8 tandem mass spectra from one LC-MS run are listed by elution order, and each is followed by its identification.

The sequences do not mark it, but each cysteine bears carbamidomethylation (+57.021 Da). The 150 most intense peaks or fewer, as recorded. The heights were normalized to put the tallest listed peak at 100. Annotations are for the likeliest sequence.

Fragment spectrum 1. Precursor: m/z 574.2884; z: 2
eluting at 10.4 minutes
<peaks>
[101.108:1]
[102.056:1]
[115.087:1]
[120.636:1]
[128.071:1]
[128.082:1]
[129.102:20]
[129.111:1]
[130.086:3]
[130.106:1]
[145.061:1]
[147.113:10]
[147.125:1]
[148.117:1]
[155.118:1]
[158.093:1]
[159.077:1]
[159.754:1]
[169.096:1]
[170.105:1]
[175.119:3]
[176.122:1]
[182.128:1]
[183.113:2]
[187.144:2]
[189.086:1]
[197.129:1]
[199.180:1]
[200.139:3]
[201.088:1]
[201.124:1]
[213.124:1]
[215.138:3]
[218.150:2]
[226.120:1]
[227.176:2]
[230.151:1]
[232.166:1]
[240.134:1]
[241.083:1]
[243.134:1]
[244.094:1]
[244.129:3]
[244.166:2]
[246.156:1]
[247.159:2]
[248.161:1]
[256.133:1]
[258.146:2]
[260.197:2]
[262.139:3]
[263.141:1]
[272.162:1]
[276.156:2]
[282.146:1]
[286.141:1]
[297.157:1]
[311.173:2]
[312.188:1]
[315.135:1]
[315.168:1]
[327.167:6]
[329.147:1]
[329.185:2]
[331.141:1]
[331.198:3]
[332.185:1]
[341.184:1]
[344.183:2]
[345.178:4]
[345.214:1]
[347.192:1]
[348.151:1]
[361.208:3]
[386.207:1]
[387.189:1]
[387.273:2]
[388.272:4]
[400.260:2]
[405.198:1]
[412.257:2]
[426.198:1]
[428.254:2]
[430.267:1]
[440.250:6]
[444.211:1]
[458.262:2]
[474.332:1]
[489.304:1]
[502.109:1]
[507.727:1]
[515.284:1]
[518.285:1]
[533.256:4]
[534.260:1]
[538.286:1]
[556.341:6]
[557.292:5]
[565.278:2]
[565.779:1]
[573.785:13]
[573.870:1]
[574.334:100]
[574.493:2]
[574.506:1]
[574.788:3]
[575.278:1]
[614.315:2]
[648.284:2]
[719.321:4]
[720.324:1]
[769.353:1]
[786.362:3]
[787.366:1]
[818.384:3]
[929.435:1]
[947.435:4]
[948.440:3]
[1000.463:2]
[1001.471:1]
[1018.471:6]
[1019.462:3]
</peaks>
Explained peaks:
y1 +K 147.113
y2 +D 262.139
y3 +V 361.208
y5 +GD 533.256
y6 +D 648.284
y7 +A 719.321
y8 +V 818.384
y9 +E 947.435
y10 +A 1018.471
b2 +KA 200.139
b3 +E 329.185
b4 +V 428.254
b6 +AD 614.315
b8 +GD 786.362
b10 +VD 1000.463
y1-H2O 129.102
y1-NH3 130.086
y2-H2O 244.129
y3-NH3 344.183
y9-H2O 929.435
b2-H2O 182.128
b2-NH3 183.113
b3-H2O 311.173
b7-H2O 2+ 327.167
a1 101.108
precursor-NH3 2+ 565.278
precursor 2+ 573.785
int. ADG 244.094
int. VAD 286.141
imm(E) 102.056
y1-H2O iso1 130.106
y1 iso1 148.117
y2 iso1 263.141
y5 iso1 534.260
precursor-NH3 2+ iso1 565.779
y7 iso1 720.324
b8 iso1 787.366
y9 iso1 948.440
b10 iso1 1001.471
Peptide: KAEVADGDVDK isolated at M+1 (confidence 0.99)
Modified residues: none; Share of listed intensity explained: 36%; Observed mass: 1146.562 Da (M+1 peak); Residues whose order the peaks leave open: G7-D8

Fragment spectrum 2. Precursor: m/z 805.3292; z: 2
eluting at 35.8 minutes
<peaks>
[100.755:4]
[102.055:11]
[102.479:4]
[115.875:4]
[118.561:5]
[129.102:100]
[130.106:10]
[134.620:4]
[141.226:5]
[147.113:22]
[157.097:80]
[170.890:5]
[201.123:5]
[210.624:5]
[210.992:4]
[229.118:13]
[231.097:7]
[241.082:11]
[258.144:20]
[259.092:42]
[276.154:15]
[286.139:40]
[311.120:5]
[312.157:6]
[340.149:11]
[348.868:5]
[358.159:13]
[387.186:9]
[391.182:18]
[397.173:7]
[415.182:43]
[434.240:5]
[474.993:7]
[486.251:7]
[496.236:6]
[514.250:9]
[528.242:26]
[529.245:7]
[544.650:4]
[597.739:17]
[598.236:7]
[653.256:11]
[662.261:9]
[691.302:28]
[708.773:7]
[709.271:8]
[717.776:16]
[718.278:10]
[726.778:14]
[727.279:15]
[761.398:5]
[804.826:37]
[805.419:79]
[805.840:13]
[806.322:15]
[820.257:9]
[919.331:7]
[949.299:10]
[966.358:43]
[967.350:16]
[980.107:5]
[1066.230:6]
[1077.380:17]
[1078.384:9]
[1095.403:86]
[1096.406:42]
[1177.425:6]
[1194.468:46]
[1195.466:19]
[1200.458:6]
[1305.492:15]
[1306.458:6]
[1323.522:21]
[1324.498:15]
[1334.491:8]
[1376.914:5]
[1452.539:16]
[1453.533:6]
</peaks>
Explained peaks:
y1 +K 147.113
y2 +E 276.154
y3 +D 391.182
y4 +H 528.242
y5 +Y 691.302
y7 +CD 966.358
y8 +E 1095.403
y9 +V 1194.468
y9 2+ 597.739
y10 +E 1323.522
y10 2+ 662.261
y11 2+ +E 726.778
b2 +GV 157.097
b3 +E 286.139
b4 +E 415.182
b5 +V 514.250
y10-H2O 1305.492
y10-H2O 2+ 653.256
y11-H2O 2+ 717.776
b4-H2O 397.173
b5-H2O 496.236
b10-H2O 1200.458
a2 129.102
a3 258.144
a4 387.186
a5 486.251
precursor 2+ 804.826
int. VE-CO 201.123
int. VE 229.118
int. EE-CO 231.097
int. EE-H2O 241.082
int. EE 259.092
int. VEE-H2O 340.149
int. VEE 358.159
imm(E) 102.055
a2 iso1 130.106
y4 iso1 529.245
y9 2+ iso1 598.236
y11-H2O 2+ iso1 718.278
y11 2+ iso1 727.279
y8 iso1 1096.406
y9 iso1 1195.466
Peptide: GVEEVECDYHDEK isolated at M+1 (confidence 0.99)
Modified residues: only the fixed ones; Share of listed intensity explained: 74%; Observed mass: 1608.644 Da (M+1 peak); Residues whose order the peaks leave open: G1-V2, C7-D8

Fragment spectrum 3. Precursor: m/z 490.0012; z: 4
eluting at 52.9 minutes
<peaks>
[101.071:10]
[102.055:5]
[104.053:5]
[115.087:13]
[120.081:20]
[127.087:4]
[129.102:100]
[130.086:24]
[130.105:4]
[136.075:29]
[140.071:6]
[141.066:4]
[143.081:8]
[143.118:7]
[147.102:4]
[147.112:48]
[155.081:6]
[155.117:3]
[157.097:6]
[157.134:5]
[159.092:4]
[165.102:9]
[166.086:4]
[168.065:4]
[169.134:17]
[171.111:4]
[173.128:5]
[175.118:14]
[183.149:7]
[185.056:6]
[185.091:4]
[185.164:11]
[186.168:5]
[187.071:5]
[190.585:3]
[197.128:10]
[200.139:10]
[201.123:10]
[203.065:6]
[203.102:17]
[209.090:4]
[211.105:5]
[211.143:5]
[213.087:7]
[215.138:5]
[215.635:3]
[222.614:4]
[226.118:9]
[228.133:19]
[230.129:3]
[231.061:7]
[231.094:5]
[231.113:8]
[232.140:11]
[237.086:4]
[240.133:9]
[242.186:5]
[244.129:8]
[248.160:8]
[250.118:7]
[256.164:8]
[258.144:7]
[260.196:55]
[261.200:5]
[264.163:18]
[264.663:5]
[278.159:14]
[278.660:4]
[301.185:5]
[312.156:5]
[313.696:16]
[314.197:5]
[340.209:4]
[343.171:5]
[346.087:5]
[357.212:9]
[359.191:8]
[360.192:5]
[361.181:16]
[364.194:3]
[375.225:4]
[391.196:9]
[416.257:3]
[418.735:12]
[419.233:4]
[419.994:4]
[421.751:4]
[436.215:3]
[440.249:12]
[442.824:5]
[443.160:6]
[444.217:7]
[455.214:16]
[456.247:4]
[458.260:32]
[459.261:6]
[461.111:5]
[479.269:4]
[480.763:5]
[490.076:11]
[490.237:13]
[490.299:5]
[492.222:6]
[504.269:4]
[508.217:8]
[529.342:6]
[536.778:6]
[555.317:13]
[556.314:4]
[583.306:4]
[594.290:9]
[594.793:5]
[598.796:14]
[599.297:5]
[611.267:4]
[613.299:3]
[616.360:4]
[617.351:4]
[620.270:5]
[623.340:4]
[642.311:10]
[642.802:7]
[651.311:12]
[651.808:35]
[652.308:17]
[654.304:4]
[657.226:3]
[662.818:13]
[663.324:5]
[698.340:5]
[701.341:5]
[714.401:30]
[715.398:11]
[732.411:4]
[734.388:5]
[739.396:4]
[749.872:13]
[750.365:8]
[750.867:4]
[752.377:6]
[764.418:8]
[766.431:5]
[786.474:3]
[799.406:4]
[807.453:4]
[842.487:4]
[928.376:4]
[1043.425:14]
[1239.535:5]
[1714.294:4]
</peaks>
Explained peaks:
y1 +K 147.112
y2 +I 260.196
y3 +D 375.225
y4 +E 504.269
y5 +L 617.351
y6 +P 714.401
y7 +K 842.487
y7 2+ 421.751
y8 2+ +D 479.269
y9 2+ +D 536.778
y10 2+ +D 594.290
y11 2+ +D 651.808
y12 2+ +V 701.341
y13 2+ +P 749.872
y14 2+ +V 799.406
b2 +TE 231.094
b3 +K 359.191
b4 +V 458.260
b5 +P 555.317
b5 2+ 278.159
y1-H2O 129.102
y1-NH3 130.086
y2-H2O 242.186
y3-H2O 357.212
y11-H2O 2+ 642.802
b2-H2O 213.087
b4-H2O 440.249
b7-NH3 752.377
a2 203.102
int. PVD 312.156
int. DDD 346.087
int. PLED 455.214
int. DDDD 461.111
imm(E) 102.055
y1-H2O iso1 130.105
y2 iso1 261.200
b5 2+ iso1 278.660
b4 iso1 459.261
y10 2+ iso1 594.793
y11 2+ iso1 652.308
Peptide: TEKVPVDDDDKPLEDIK isolated at M+1 (confidence 0.99)
Modified residues: none; Share of listed intensity explained: 42%; Observed mass: 1955.976 Da (M+1 peak); Residues whose order the peaks leave open: T1-E2

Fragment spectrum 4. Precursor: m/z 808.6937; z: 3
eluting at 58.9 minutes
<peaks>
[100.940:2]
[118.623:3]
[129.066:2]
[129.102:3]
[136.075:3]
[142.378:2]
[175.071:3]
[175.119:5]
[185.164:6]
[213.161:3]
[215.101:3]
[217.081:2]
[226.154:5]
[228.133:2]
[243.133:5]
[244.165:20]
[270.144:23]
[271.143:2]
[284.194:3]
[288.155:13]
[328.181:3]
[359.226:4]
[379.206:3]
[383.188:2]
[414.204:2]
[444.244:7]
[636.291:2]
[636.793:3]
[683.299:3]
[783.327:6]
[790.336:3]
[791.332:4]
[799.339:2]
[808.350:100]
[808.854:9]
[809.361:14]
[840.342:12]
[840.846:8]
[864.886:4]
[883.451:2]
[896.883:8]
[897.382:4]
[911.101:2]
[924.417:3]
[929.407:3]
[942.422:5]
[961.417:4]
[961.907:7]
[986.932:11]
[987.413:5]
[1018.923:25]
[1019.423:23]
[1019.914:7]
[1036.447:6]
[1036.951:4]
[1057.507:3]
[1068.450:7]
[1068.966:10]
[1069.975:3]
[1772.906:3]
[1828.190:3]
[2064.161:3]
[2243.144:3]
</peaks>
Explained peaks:
y2 +PK 244.165
y4 +AE 444.244
y15 2+ 783.327
y16 2+ +N 840.342
y17 2+ +L 896.883
y18 2+ +E 961.417
y19 2+ +D 1018.923
y20 2+ +V 1068.450
b2 +SS 175.071
b3 +L 288.155
y1-H2O 129.102
y2-H2O 226.154
y16-CH4SO 2+ 808.350
y17-CH4SO 2+ 864.886
y18-CH4SO 2+ 929.407
b3-H2O 270.144
int. LV-CO 185.164
int. LV 213.161
int. VD 215.101
int. LN 228.133
int. EL 243.133
y16-CH4SO 2+ iso1 808.854
y16-CH4SO 2+ iso2 809.361
y16 2+ iso1 840.846
y17 2+ iso1 897.382
y19 2+ iso1 1019.423
Peptide: SSLVDELNGSDRGDQGSM(ox)DAEPK isolated at M+1 (confidence 0.90)
Modified residues: oxidation on M18; Share of listed intensity explained: 70%; Observed mass: 2423.059 Da (M+1 peak); Residues whose order the peaks leave open: G9-D19, A20-E21, P22-K23

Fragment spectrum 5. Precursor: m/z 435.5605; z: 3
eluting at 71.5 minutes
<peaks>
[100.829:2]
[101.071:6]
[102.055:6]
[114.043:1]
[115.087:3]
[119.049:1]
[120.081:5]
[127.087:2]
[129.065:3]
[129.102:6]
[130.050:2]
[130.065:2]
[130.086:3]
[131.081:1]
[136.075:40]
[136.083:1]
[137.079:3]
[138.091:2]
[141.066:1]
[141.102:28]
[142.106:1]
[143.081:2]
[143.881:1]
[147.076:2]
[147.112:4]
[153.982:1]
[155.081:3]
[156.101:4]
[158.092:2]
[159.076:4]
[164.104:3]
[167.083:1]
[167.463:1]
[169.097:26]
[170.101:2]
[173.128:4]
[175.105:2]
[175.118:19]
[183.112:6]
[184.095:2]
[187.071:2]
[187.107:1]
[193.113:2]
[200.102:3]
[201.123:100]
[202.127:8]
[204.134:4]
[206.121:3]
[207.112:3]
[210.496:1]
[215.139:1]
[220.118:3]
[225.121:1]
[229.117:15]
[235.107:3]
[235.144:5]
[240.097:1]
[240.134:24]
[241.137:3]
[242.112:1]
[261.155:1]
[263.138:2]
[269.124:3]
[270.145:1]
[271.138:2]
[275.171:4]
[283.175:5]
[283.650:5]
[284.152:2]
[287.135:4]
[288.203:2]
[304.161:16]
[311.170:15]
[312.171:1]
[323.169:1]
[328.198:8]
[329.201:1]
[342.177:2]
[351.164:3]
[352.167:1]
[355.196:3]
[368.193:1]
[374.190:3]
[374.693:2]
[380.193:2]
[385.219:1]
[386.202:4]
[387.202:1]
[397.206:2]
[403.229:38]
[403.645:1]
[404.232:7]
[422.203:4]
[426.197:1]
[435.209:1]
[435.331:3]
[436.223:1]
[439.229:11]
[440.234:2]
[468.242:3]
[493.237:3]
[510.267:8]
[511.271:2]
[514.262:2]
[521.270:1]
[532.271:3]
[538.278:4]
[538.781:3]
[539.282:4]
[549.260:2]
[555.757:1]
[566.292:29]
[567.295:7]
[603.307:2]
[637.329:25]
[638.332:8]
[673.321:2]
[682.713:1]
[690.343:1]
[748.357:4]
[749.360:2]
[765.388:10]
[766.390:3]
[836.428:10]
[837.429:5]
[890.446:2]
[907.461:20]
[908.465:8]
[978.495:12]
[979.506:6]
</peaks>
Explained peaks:
y1 +R 175.118
y2 +E 304.161
y3 +V 403.229
y4 +Y 566.292
y4 2+ 283.650
y5 +A 637.329
y6 +Q 765.388
y7 +A 836.428
y8 +A 907.461
y9 +A 978.495
y10 2+ +P 538.278
b2 +DL 229.117
b4 +PA 397.206
b5 +A 468.242
y1-NH3 158.092
y2-NH3 287.135
y3-H2O 385.219
y3-NH3 386.202
y3-H2O 2+ 193.113
y4-NH3 549.260
y6-NH3 748.357
y6-H2O 2+ 374.190
b6-H2O 521.270
a2 201.123
int. AA-CO 115.087
int. PA-CO 141.102
int. AA 143.081
int. PA 169.097
int. AQ 200.102
int. AY-CO 207.112
int. AY 235.107
int. YV-CO 235.144
int. PAA 240.134
int. YV 263.138
int. AAQ 271.138
int. PAAA 311.170
int. AAAQ 342.177
int. PAAAQ 439.229
int. PAAAQA 510.267
imm(Q) 101.071
imm(E) 102.055
imm(Y) 136.075
imm(Y) iso1 137.079
int. PA-CO iso1 142.106
int. PA iso1 170.101
a2 iso1 202.127
int. PAA iso1 241.137
y4 2+ iso1 284.152
int. PAAA iso1 312.171
y6-H2O 2+ iso1 374.693
y3-NH3 iso1 387.202
y3 iso1 404.232
int. PAAAQ iso1 440.234
int. PAAAQA iso1 511.271
y10 2+ iso1 538.781
y10 2+ iso2 539.282
y4 iso1 567.295
y5 iso1 638.332
y6-NH3 iso1 749.360
y6 iso1 766.390
y7 iso1 837.429
y8 iso1 908.465
y9 iso1 979.506
Peptide: DLPAAAQAYVER isolated at M+1 (confidence 0.99)
Modified residues: none; Share of listed intensity explained: 79%; Observed mass: 1303.660 Da (M+1 peak); Residues whose order the peaks leave open: D1-L2

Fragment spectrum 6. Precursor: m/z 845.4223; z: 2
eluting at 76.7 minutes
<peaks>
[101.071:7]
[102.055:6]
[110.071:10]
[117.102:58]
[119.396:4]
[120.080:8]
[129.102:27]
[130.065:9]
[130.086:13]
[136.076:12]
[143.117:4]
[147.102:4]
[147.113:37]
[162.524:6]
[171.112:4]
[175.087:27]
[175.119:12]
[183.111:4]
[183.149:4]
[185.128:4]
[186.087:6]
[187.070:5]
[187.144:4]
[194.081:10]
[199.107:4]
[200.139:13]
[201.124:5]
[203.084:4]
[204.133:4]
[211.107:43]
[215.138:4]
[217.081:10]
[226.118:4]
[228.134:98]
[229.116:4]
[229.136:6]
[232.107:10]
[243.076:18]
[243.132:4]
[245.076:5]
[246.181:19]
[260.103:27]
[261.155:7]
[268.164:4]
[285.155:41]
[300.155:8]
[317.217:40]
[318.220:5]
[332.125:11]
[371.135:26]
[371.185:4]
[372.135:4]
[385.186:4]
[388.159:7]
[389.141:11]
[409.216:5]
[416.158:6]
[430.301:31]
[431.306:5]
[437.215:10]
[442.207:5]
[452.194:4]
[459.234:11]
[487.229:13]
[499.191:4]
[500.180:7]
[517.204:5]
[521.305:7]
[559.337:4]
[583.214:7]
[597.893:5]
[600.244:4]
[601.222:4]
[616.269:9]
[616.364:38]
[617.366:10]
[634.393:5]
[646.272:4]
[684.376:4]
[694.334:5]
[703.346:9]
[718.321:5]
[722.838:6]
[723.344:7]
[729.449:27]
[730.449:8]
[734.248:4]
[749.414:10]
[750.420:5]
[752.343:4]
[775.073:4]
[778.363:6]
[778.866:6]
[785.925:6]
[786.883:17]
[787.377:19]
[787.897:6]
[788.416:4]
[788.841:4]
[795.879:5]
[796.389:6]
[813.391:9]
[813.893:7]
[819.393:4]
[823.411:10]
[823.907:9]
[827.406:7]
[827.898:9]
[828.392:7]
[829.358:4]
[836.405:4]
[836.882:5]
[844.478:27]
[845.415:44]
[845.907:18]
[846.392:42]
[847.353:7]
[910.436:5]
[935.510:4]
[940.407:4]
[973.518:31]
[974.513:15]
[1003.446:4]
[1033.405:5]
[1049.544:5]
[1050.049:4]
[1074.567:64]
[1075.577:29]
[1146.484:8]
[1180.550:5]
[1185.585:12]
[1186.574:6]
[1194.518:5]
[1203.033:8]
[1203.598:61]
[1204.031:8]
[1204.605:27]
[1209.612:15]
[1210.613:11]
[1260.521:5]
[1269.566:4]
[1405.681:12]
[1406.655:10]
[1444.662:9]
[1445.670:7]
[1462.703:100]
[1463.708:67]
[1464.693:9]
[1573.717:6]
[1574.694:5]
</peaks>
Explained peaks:
y1 +K 147.113
y2 +V 246.181
y3 +A 317.217
y4 +I 430.301
y6 +GE 616.364
y7 +L 729.449
y9 +ED 973.518
y10 +T 1074.567
y11 +E 1203.598
y12 +W(ox) 1405.681
y12 2+ 703.346
y13 +G 1462.703
y14 2+ +Q 795.879
b2 +VQ 228.134
b3 +G 285.155
b4 +W(ox) 487.229
b5 +E 616.269
b13 1444.662
y1-H2O 129.102
y1-NH3 130.086
y12-H2O 2+ 694.334
y13-NH3 2+ 723.344
y14-H2O 2+ 786.883
y14-NH3 2+ 787.377
b2-NH3 211.107
a2 200.139
a4 459.234
precursor-H2O 2+ 836.405
precursor 2+ 845.415
int. LG-CO 143.117
int. LG 171.112
int. IA 185.128
int. QG 186.087
int. GE 187.070
int. DL-CO 201.124
int. EI-CO 215.138
int. ED-CO 217.081
int. DL 229.116
int. GW(ox)-CO 232.107
int. EI 243.132
int. ED 245.076
int. GW(ox) 260.103
int. LGE 300.155
int. W(ox)E 332.125
int. QGW(ox) 388.159
int. QGW(ox)E 517.204
imm(Q) 101.071
imm(E) 102.055
b2 iso1 229.136
y3 iso1 318.220
y4 iso1 431.306
y6 iso1 617.366
y7 iso1 730.449
y9 iso1 974.513
y10 iso1 1075.577
y11 iso1 1204.605
b13 iso1 1445.670
y13 iso1 1463.708
Peptide: VQGW(ox)ETEDLGEIAVK (confidence 0.90)
Modified residues: oxidation on W4; Share of listed intensity explained: 61%; Observed mass: 1688.830 Da; Residues whose order the peaks leave open: E7-D8, G10-E11

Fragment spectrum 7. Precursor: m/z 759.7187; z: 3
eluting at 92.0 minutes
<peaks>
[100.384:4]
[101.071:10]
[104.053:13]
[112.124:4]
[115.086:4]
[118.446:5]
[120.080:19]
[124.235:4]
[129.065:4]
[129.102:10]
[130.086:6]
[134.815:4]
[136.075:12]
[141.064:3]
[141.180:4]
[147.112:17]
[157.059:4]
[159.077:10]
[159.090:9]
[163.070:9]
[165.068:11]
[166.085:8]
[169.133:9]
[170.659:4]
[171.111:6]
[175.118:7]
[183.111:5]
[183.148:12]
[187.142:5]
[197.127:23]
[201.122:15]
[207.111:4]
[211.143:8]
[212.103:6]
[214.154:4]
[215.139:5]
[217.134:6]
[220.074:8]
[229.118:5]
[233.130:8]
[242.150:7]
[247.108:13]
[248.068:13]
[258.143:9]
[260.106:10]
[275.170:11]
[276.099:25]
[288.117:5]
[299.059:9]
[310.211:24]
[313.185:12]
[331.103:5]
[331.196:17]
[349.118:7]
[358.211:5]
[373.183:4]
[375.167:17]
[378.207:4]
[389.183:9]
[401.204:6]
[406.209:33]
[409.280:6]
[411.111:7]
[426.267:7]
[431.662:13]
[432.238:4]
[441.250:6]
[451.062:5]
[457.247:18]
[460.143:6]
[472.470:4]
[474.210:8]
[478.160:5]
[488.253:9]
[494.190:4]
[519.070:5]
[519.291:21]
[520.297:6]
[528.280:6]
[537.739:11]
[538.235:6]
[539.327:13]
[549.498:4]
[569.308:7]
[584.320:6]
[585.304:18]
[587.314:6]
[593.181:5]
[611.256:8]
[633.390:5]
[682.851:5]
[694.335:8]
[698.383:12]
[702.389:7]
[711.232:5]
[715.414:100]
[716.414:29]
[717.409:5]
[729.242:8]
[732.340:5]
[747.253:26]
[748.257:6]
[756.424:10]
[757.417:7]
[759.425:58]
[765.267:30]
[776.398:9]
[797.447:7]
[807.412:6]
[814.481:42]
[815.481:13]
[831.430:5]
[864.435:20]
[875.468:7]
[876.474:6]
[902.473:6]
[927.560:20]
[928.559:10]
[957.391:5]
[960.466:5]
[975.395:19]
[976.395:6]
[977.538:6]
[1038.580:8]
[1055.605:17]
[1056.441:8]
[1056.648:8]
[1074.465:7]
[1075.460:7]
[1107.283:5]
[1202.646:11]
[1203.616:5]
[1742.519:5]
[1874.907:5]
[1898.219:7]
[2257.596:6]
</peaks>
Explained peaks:
y1 +K 147.112
y2 +Q 275.170
y3 +M 406.209
y4 +I 519.291
y6 +PV 715.414
y6 2+ 358.211
y7 +V 814.481
y8 +L 927.560
y9 +Q 1055.605
y10 +M(ox) 1202.646
y13 2+ +PIV 756.424
b2 +CS 248.068
b3 +T 349.118
b4 +E 478.160
b5 +D 593.181
b7 +TA 765.267
b9 +PI 975.395
b10 +V 1074.465
y1-H2O 129.102
y1-NH3 130.086
y2-NH3 258.143
y3-NH3 389.183
y6-NH3 698.383
y7-NH3 797.447
y9-NH3 1038.580
b3-H2O 331.103
b4-H2O 460.143
b7-H2O 747.253
b9-H2O 957.391
b10-H2O 1056.441
a2 220.074
int. VP-CO 169.133
int. PI-CO 183.148
int. VP 197.127
int. PI 211.143
int. QL-CO 214.154
int. QL 242.150
int. VM(ox) 247.108
int. MQ 260.106
int. M(ox)Q 276.099
int. DTA 288.117
int. PIV 310.211
int. VM(ox)Q 375.167
int. LVPV 409.280
int. PVIM 441.250
int. PIVM(ox) 457.247
int. IVM(ox)Q 488.253
int. PVIMQ 569.308
int. PIVM(ox)Q 585.304
imm(Q) 101.071
imm(M) 104.053
y4 iso1 520.297
y6 iso1 716.414
b7-H2O iso1 748.257
y7 iso1 815.481
y8 iso1 928.559
b9 iso1 976.395
b10 iso1 1075.460
Peptide: CSTEDTAPIVM(ox)QLVPVIMQK isolated at M+1 (confidence 0.99)
Modified residues: oxidation on M11; Share of listed intensity explained: 58%; Observed mass: 2276.134 Da (M+1 peak); Residues whose order the peaks leave open: C1-S2, T6-A7, P8-I9, P15-V16

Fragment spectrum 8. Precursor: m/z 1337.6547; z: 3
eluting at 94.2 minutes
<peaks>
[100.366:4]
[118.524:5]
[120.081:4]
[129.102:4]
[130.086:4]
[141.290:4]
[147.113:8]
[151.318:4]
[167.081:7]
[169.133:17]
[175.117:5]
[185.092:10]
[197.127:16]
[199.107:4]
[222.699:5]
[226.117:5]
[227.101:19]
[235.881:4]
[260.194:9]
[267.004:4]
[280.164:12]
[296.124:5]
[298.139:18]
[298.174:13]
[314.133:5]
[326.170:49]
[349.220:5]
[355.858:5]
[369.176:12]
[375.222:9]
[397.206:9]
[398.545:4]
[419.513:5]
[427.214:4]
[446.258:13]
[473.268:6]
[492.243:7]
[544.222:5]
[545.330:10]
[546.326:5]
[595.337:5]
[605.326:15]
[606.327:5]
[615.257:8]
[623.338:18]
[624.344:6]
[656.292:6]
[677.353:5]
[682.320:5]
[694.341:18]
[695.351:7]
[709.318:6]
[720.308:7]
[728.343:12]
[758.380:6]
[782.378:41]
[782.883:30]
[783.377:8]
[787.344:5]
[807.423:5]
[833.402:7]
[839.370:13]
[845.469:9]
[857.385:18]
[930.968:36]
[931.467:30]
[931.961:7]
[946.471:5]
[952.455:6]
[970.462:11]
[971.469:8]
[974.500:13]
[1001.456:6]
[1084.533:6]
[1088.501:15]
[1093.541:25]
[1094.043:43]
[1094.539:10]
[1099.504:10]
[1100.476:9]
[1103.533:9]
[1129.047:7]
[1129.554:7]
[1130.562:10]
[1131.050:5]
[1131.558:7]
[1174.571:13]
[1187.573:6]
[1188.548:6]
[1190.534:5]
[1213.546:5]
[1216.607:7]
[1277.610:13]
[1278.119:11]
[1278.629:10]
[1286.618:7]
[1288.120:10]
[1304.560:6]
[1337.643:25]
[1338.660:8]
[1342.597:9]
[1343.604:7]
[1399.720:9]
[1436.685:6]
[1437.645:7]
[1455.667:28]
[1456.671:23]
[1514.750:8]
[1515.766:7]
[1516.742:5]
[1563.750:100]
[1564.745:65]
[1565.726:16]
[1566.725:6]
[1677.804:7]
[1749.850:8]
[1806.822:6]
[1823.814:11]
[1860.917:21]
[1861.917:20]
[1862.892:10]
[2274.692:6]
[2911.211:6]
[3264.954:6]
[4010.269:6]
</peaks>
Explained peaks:
y1 +K 147.113
y2 +L 260.194
y3 +D 375.222
y4 +A 446.258
y5 +V 545.330
y8 +SNV 845.469
y9 +E 974.500
y10 +E 1103.533
y11 +A 1174.571
y14 +PEY 1563.750
y14 2+ 782.378
y17 +PSI 1860.917
y17 2+ 930.968
y20 2+ +PVE 1093.541
y21 2+ +A 1129.047
y24 2+ +PEA 1277.610
b4 427.214
b8 857.385
b9 +L 970.462
b10 +E 1099.504
b12 +QD 1342.597
b13 +L 1455.667
b17 1823.814
y1-H2O 129.102
y1-NH3 130.086
y20-H2O 2+ 1084.533
b8-H2O 839.370
b9-H2O 952.455
b13-H2O 1437.645
b17-NH3 1806.822
int. LPS-H2O 280.164
int. PSE-H2O 296.124
int. PEA 298.139
int. LPS 298.174
int. PSE 314.133
int. DLP 326.170
int. PEAA 369.176
int. APVE 397.206
int. PSETE 544.222
int. PSETEA 615.257
int. PVEPSI 623.338
int. PVEPSI iso1 624.344
y14 2+ iso1 782.883
y17 2+ iso1 931.467
y17 2+ iso2 931.961
b9 iso1 971.469
y20 2+ iso1 1094.043
y20 2+ iso2 1094.539
y21 2+ iso1 1129.554
y24 2+ iso1 1278.119
y24 2+ iso2 1278.629
b12 iso1 1343.604
b13 iso1 1456.671
y14 iso1 1564.745
y17 iso1 1861.917
Peptide: ELPSETEALEQDLPEAAPVEPSIPEYAEESNVVADLK isolated at M+2 (confidence 0.90)
Modified residues: none; Share of listed intensity explained: 63%; Observed mass: 4009.942 Da (M+2 peak); Residues whose order the peaks leave open: E1-S4, E5-A8, Q11-D12, P14-A16, P18-E20, P21-I23, P24-Y26, S30-V32

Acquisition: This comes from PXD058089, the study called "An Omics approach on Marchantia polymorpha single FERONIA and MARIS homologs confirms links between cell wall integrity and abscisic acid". Origin (species): Marchantia polymorpha. Sample details: run type: fraction series; material: thallus with rhizoids; pooled conditions: Tak-1, Tak-2, Mpfer-1, Mpmri-1; extract: strong cation exchange fractionation; fraction: SCX fraction 5. Protease used: trypsin. Fragment spectra were generated by HCD and measured on Q Exactive Plus.